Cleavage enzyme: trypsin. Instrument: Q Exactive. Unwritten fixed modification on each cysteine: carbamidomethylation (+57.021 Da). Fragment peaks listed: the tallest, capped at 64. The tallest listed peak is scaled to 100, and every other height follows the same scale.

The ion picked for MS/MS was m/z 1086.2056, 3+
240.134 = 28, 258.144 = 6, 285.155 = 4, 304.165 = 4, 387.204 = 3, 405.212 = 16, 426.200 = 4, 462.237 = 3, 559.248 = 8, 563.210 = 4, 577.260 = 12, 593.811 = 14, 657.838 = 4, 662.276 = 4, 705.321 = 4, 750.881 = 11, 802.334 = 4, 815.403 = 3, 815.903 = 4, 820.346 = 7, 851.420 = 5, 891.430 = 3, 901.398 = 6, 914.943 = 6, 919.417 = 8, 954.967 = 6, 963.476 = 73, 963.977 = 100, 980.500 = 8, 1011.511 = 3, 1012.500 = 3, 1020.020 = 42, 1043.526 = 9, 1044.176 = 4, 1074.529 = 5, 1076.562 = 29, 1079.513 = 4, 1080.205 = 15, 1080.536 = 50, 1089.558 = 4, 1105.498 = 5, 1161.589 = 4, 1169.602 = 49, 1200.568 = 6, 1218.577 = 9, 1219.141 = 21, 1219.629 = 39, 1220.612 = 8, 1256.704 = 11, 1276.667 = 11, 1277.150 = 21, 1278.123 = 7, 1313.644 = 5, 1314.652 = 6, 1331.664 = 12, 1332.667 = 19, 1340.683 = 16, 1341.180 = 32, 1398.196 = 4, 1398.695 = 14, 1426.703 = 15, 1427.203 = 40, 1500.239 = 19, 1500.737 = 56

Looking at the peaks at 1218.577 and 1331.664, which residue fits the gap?
The separation is 113.087, consistent with leucine or isoleucine (L/I) at residue mass 113.084.

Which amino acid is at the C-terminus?
The residue is arginine (R).

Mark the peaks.
y(2) +ER at 304.165 | y(10) at 1089.558 | y(11)^2+ +P at 593.811 | y(12)^2+ +Q at 657.838 | y(13) +W at 1500.737 | y(13)^2+ at 750.881 | y(14)^2+ +E at 815.403 | y(16)^2+ +QA at 914.943 | y(17)^2+ +P at 963.476 | y(18)^2+ +L at 1020.020 | y(19)^2+ +I at 1076.562 | y(20)^2+ +W at 1169.602 | y(21)^2+ +V at 1219.141 | y(22)^2+ +D at 1276.667 | y(23)^2+ +Q at 1340.683 | y(24)^2+ +D at 1398.196 | y(25)^2+ +G at 1426.703 | y(26)^2+ +F at 1500.239 | b(2) +EK at 258.144 | b(3) +F at 405.212 | b(4) +G at 462.237 | b(5) +D at 577.260 | b(6) +Q at 705.321 | b(7) +D at 820.346 | b(8) +V at 919.417 | b(9) +W at 1105.498 | b(10) +I at 1218.577 | b(11) +L at 1331.664 | y(17)-NH3^2+ at 954.967 | y(18)-NH3^2+ at 1011.511 | b(2)-H2O at 240.134 | b(3)-H2O at 387.204 | b(5)-H2O at 559.248 | b(7)-H2O at 802.334 | b(8)-H2O at 901.398 | b(10)-H2O at 1200.568 | b(11)-H2O at 1313.644 | precursor-H2O^3+ at 1080.205 | precursor-NH3^3+ at 1080.536 | internal PQAE at 426.200 | y(14)^2+ iso1 at 815.903 | y(17)^2+ iso1 at 963.977 | b(11)-H2O iso1 at 1314.652 | b(11) iso1 at 1332.667 | y(23)^2+ iso1 at 1341.180 | y(25)^2+ iso1 at 1427.203

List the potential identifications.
{"EKFGDQDVWILPQAEWQPGETLRGTAER": "99%"}

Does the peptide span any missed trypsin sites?
2 altogether: after K2 and R23.

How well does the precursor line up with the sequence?
The error is 0.0 ppm relative to the theoretical m/z of 1086.2056.

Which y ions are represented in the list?
y2, y10, y11, y12, y13, y14, y16, y17, y18, y19, y20, y21, y22, y23, y24, y25 and y26.